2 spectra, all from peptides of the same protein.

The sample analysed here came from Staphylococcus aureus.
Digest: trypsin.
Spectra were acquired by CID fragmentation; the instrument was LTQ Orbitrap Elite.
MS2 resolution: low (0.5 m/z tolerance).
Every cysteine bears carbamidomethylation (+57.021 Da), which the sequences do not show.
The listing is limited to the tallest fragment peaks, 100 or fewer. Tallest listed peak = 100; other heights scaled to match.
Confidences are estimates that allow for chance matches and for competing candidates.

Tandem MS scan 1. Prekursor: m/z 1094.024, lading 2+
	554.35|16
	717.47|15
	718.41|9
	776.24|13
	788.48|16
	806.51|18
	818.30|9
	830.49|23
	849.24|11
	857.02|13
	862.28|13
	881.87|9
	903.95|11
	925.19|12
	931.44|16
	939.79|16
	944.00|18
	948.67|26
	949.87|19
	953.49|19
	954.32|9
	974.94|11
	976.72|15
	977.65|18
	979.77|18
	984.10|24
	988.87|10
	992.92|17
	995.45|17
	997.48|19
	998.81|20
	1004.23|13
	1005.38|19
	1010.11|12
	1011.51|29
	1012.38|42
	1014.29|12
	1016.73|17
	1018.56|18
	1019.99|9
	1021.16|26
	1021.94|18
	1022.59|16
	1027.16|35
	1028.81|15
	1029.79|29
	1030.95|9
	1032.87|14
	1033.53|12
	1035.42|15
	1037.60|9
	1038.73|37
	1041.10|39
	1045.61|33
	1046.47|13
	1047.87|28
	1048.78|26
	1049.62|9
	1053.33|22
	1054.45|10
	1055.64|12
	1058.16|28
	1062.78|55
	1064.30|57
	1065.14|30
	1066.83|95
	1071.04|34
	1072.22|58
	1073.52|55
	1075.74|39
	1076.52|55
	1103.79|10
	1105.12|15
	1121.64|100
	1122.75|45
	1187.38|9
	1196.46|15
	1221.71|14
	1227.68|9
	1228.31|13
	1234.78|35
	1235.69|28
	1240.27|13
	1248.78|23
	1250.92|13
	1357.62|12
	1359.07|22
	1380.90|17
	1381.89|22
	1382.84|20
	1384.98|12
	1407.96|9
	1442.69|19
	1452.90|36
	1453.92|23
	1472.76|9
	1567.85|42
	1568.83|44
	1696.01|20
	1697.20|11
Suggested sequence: YQEAKDAFLGSFLYEYSR - 99%
Peaks accounted for: [(554.35, "y4"), (830.49, "y6"), (977.65, "y7"), (1121.64, "y9"), (1234.78, "y10"), (1381.89, "y11"), (1452.90, "y12"), (1567.85, "y13"), (1696.01, "y14"), (948.67, "y16 2+"), (806.51, "b7"), (953.49, "b8"), (1066.83, "b9"), (1357.62, "b12"), (788.48, "b7-H2O"), (717.47, "y5 or b6-H2O"), (954.32, "b8 iso1"), (1122.75, "y9 iso1"), (1235.69, "y10 iso1"), (1382.84, "y11 iso1"), (1453.92, "y12 iso1"), (1568.83, "y13 iso1"), (1697.20, "y14 iso1")]

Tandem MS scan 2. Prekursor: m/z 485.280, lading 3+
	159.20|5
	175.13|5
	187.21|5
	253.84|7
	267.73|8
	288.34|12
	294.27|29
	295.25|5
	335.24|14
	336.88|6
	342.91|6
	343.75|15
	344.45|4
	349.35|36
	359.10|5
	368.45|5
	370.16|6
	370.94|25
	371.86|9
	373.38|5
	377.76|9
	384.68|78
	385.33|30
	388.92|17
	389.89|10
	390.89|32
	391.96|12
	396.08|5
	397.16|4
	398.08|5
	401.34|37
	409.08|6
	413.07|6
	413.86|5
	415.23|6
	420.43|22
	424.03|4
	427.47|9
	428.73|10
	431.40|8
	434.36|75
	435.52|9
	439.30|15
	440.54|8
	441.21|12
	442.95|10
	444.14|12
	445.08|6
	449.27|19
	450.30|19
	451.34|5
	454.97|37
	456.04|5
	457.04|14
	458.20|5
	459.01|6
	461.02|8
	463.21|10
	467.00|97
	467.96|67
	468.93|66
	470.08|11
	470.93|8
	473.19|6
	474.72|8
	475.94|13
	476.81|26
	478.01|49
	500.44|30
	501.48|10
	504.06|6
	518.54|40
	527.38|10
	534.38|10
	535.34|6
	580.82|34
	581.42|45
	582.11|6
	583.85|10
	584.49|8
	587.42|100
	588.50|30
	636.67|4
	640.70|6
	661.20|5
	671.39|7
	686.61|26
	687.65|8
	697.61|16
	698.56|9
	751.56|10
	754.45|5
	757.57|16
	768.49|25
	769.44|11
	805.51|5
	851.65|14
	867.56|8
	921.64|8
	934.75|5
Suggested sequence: RHPE[Methyl]YAVSVLLR - 85%
Peaks accounted for: [(175.13, "y1"), (288.34, "y2"), (401.34, "y3"), (500.44, "y4"), (587.42, "y5"), (686.61, "y6"), (343.75, "y6 2+"), (757.57, "y7"), (461.02, "y8 2+"), (580.82, "y10 2+"), (294.27, "b2"), (534.38, "b4"), (267.73, "b4 2+"), (349.35, "b5 2+"), (768.49, "b6"), (384.68, "b6 2+"), (867.56, "b7"), (434.36, "b7 2+"), (478.01, "b8 2+"), (527.38, "b9 2+"), (583.85, "b10 2+"), (373.38, "b3-H2O"), (518.54, "b9-H2O 2+"), (501.48, "y4 iso1"), (588.50, "y5 iso1"), (687.65, "y6 iso1"), (769.44, "b6 iso1")]

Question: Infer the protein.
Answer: Albumin (ALB, P02769, Bos taurus).

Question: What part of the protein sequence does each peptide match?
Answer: YQEAKDAFLGSFLYEYSR (342-359), RHPEYAVSVLLR (360-371).

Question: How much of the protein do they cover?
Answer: The sequence coverage is 30 of 607 residues, equal to 5%.